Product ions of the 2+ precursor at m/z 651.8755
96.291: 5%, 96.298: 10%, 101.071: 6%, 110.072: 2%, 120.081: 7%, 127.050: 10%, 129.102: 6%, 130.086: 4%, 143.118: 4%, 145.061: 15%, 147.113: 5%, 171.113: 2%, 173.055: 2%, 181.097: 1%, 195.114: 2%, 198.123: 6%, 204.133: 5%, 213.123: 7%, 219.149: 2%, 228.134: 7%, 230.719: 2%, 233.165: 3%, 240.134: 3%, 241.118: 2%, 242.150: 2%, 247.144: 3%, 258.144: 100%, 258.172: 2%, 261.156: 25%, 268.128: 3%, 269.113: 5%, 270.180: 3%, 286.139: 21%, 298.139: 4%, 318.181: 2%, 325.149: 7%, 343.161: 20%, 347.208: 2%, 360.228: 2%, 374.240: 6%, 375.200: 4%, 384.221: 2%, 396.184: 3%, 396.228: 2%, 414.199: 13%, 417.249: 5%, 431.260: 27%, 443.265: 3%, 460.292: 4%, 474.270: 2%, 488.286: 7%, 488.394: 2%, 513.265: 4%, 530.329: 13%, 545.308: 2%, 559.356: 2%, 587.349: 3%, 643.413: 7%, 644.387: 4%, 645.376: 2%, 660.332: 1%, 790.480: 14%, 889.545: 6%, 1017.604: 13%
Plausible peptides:
  (cam)-DLGAVFLVGIGGK, probability 75%
  D(cam)LGAVFLVGIGGK, probability 10%
Observed mass: 1301.736 Da
Fragment matches (best match): 120.081: immonium F | 129.102: y1-H2O+ | 130.086: y1-NH3+ | 143.118: internal LG-CO | 145.061: a1+ | 147.113: y1+ | 171.113: internal LG | 173.055: b1+ | 204.133: y2+ | 219.149: internal VF-CO | 228.134: internal GAV | 242.150: internal LGA | 247.144: internal VF | 258.144: a2+ | 261.156: y3+ | 268.128: b2-H2O+ | 270.180: internal LVG | 286.139: b2+ | 318.181: internal AVF | 325.149: b3-H2O+ | 343.161: b3+ | 360.228: internal VFL | 374.240: y4+ | 375.200: internal GAVF | 396.184: b4-H2O+ | 414.199: b4+ | 417.249: internal FLVG | 431.260: y5+ | 513.265: b5+ | 530.329: y6+ | 643.413: y7+ | 660.332: b6+ | 790.480: y8+ | 889.545: y9+ | 1017.604: y11+

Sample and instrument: organism=Escherichia coli. Protein cleavage by trypsin. Spectra were recorded on Q Exactive using HCD fragmentation.